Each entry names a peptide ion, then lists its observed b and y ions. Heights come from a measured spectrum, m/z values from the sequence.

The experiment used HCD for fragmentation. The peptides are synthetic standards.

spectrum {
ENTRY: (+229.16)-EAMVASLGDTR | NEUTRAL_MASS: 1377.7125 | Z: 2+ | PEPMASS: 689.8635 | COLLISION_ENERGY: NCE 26
Mass | Rel. Int. | annotation
175.119 | 0.060 | y1
276.167 | 1.000 | y2
359.213 | 0.100 | b1
430.250 | 0.050 | b2
561.299 | 0.090 | y5
648.331 | 0.030 | y6
660.359 | 0.100 | b4
719.368 | 0.050 | y7
731.396 | 0.090 | b5
818.437 | 0.090 | y8
931.512 | 0.040 | b7
949.477 | 0.030 | y9
988.534 | 0.020 | b8
1020.514 | 0.070 | y10
1103.560 | 0.640 | b9
1204.608 | 0.020 | b10
}

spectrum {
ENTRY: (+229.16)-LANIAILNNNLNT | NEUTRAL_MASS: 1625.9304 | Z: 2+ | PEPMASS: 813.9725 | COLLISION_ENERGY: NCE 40
Mass | Rel. Int. | annotation
120.066 | 0.010 | y1
234.108 | 0.030 | y2
343.254 | 0.160 | b1
414.291 | 0.180 | b2
528.334 | 0.610 | b3
641.418 | 0.530 | b4
712.456 | 1.000 | b5
825.540 | 0.370 | b6
938.624 | 0.070 | b7
1052.667 | 0.030 | b8
}

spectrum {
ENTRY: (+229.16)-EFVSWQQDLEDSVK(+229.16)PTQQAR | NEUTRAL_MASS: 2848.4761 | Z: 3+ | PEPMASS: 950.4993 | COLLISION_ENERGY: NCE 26
Mass | Rel. Int. | annotation
175.119 | 0.070 | y1
359.213 | 0.120 | b1
374.215 | 0.010 | y3
502.273 | 0.020 | y4
506.281 | 0.080 | b2
529.319 | 0.070 | y7²⁺
578.854 | 0.030 | y8²⁺
605.350 | 0.160 | b3
622.370 | 1.000 | y9²⁺
679.883 | 0.150 | y10²⁺
692.382 | 0.060 | b4
700.374 | 0.230 | y6
744.404 | 0.030 | y11²⁺
800.946 | 0.410 | y12²⁺
858.460 | 0.040 | y13²⁺
878.461 | 0.050 | b5
922.489 | 0.060 | y14²⁺
986.518 | 0.050 | y15²⁺
1006.520 | 0.050 | b6
1057.632 | 0.030 | y7
1075.562 | 0.190 | b14²⁺
1079.558 | 0.020 | y16²⁺
1123.074 | 0.080 | y17²⁺
1124.089 | 0.040 | b15²⁺
1134.578 | 0.020 | b7
1172.608 | 0.020 | y18²⁺
1246.143 | 0.070 | y19²⁺
1249.605 | 0.090 | b8
1338.189 | 0.030 | b19²⁺
1491.732 | 0.020 | b10
1606.759 | 0.070 | b11
}

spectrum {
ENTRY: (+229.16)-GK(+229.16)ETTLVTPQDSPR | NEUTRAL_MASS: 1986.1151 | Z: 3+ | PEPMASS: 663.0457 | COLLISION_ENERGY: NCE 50
Mass | Rel. Int. | annotation
175.119 | 0.830 | y1
272.172 | 0.380 | y2
287.192 | 0.110 | b1
322.728 | 0.040 | b2²⁺
350.175 | 0.010 | y6²⁺
359.204 | 1.000 | y3
387.250 | 0.280 | b3²⁺
437.774 | 0.340 | b4²⁺
474.231 | 0.090 | y4
488.297 | 0.670 | b5²⁺
544.839 | 0.320 | b6²⁺
594.374 | 0.070 | b7²⁺
602.289 | 0.090 | y5
644.897 | 0.010 | b8²⁺
699.342 | 0.250 | y6
773.492 | 0.110 | b3
874.540 | 0.090 | b4
899.458 | 0.060 | y8
975.588 | 0.110 | b5
1012.542 | 0.030 | y9
1088.672 | 0.050 | b6
1113.590 | 0.030 | y10
1187.740 | 0.010 | b7
1214.638 | 0.020 | y11
}

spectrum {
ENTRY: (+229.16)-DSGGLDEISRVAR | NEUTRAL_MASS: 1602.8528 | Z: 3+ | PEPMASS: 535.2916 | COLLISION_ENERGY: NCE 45
Mass | Rel. Int. | annotation
175.119 | 1.000 | y1
246.156 | 0.160 | y2
294.682 | 0.060 | y5²⁺
345.197 | 0.360 | b1
351.224 | 0.230 | y6²⁺
415.746 | 0.470 | y7²⁺
432.229 | 0.140 | b2
489.251 | 0.230 | b3
546.272 | 1.000 | b4
558.312 | 0.060 | y10²⁺
586.823 | 0.030 | y11²⁺
588.358 | 0.070 | y5
630.339 | 0.280 | y12²⁺
659.356 | 0.260 | b5
679.859 | 0.020 | b11²⁺
701.442 | 0.040 | y6
774.383 | 0.710 | b6
830.484 | 0.030 | y7
903.426 | 0.190 | b7
1016.510 | 0.040 | b8
1103.542 | 0.060 | b9
}

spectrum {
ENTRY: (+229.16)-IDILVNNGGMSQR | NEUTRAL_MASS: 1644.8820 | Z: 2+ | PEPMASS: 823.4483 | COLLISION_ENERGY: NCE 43
Mass | Rel. Int. | annotation
175.119 | 0.320 | y1
303.178 | 0.050 | y2
343.254 | 0.180 | b1
390.210 | 0.040 | y3
458.281 | 1.000 | b2
521.250 | 0.030 | y4
571.365 | 0.350 | b3
578.271 | 0.030 | y5
635.293 | 0.050 | y6
684.449 | 0.350 | b4
749.336 | 0.070 | y7
783.518 | 0.130 | b5
863.379 | 0.090 | y8
897.561 | 0.040 | b6
962.447 | 0.070 | y9
1075.531 | 0.090 | y10
1125.646 | 0.030 | b9
1188.615 | 0.180 | y11
1303.642 | 0.060 | y12
}

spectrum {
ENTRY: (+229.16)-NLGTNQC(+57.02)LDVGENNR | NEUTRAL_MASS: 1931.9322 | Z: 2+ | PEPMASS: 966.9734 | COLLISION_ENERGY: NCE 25
Mass | Rel. Int. | annotation
175.119 | 0.090 | y1
289.162 | 0.030 | y2
344.213 | 0.200 | b1
403.205 | 0.150 | y3
457.297 | 0.230 | b2
514.319 | 0.080 | b3
532.247 | 0.020 | y4
589.269 | 0.170 | y5
615.366 | 0.070 | b4
688.337 | 1.000 | y6
729.409 | 0.070 | b5
795.370 | 0.010 | y14²⁺
803.364 | 0.100 | y7
857.468 | 0.100 | b6
916.448 | 0.060 | y8
1017.498 | 0.080 | b7
1076.479 | 0.080 | y9
1130.583 | 0.110 | b8
1204.537 | 0.050 | y10
1245.609 | 0.790 | b9
1318.580 | 0.090 | y11
1344.678 | 0.170 | b10
1401.699 | 0.020 | b11
1476.650 | 0.210 | y13
1530.742 | 0.090 | b12
1589.734 | 0.100 | y14
1758.828 | 0.030 | b14
}

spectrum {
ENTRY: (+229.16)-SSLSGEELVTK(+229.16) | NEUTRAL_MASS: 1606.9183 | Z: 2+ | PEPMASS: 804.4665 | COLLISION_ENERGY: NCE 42
Mass | Rel. Int. | annotation
317.202 | 0.650 | b1
376.276 | 0.620 | y1
404.234 | 1.000 | b2
477.323 | 0.750 | y2
517.318 | 0.430 | b3
576.392 | 0.310 | y3
604.350 | 0.280 | b4
661.372 | 0.200 | b5
689.476 | 0.170 | y4
790.414 | 0.450 | b6
818.518 | 0.080 | y5
919.457 | 0.730 | b7
947.561 | 0.020 | y6
1032.541 | 0.290 | b8
1091.615 | 0.080 | y8
1131.609 | 0.110 | b9
1204.699 | 0.020 | y9
1232.657 | 0.010 | b10
1291.731 | 0.020 | y10
}

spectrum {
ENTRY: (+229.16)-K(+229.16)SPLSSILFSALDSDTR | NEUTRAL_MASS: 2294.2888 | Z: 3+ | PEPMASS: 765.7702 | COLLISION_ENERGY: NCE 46
Mass | Rel. Int. | annotation
175.119 | 0.170 | y1
276.167 | 1.000 | y2
294.218 | 0.050 | b1²⁺
337.734 | 0.170 | b2²⁺
386.260 | 0.040 | b3²⁺
391.194 | 0.010 | y3
442.802 | 0.230 | b4²⁺
478.226 | 0.190 | y4
486.318 | 0.400 | b5²⁺
529.834 | 0.450 | b6²⁺
586.376 | 0.150 | b7²⁺
587.428 | 0.110 | b1
593.253 | 0.040 | y5
642.918 | 0.070 | b8²⁺
674.460 | 0.090 | b2
706.337 | 0.030 | y6
771.513 | 0.010 | b3
777.374 | 0.030 | y7
864.406 | 0.070 | y8
884.597 | 0.030 | b4
971.629 | 0.040 | b5
1011.474 | 0.050 | y9
1058.661 | 0.040 | b6
1124.558 | 0.020 | y10
}